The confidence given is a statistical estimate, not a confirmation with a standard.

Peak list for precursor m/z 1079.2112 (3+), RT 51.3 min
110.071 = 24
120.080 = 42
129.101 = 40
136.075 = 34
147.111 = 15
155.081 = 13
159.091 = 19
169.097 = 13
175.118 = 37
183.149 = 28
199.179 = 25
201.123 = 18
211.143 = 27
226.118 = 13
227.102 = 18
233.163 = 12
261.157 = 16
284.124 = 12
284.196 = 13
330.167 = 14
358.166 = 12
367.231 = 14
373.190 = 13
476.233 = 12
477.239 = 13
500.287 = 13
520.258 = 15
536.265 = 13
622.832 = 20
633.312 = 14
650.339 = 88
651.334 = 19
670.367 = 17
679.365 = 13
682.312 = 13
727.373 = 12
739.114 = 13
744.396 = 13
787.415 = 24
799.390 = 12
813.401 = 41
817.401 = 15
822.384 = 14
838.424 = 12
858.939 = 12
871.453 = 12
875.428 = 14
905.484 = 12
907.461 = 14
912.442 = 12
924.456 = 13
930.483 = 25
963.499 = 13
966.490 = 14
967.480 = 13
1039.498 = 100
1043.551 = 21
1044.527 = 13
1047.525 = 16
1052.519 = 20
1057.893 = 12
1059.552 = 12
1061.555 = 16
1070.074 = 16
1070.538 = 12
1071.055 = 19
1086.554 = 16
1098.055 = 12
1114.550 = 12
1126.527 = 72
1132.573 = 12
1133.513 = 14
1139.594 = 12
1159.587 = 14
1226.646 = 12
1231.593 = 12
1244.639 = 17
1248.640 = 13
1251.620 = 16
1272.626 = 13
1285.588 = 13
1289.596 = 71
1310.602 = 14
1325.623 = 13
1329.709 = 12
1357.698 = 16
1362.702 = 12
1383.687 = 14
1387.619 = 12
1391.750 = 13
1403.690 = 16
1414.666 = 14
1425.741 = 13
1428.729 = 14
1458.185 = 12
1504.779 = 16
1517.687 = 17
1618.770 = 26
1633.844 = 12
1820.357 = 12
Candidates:
1. GESGLGKSTLINSLFLTDLYSPEYPGPSHR	highly likely
Mods: none; Formula: C145H223N37O47; Bonds covered: 13 of 29; Residues the ladder does not order: G1-T9, I11-S13, D18-L19, P22-E23, P25-H29
Matched peaks:
  110.071 imm. H
  120.080 imm. F
  136.075 imm. Y
  155.081 int. PG
  175.118 y(1)
  201.123 int. SL
  227.102 int. PE
  233.163 int. LF-CO
  261.157 int. LF
  330.167 int. LTD
  520.258 y(9)++
  536.265 y(5)-NH3
  622.832 b(13)++
  633.312 y(6)-NH3
  650.339 y(6)
  670.367 b(14)-H2O++
  679.365 b(14)++
  744.396 b(15)-NH3++
  799.390 b(9)-H2O
  813.401 y(7)
  817.401 b(9)
  930.483 b(10)
  1039.498 y(9)
  1126.527 y(10)
  1139.594 b(12)-H2O
  1226.646 b(13)-H2O
  1244.639 b(13)
  1251.620 y(22)-H2O++
  1289.596 y(11)
  1504.779 b(15)
  1517.687 y(13)
  1618.770 y(14)

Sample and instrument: Recorded for this sample: run type: standard. Fragmentation by HCD. Material: synthetic peptides.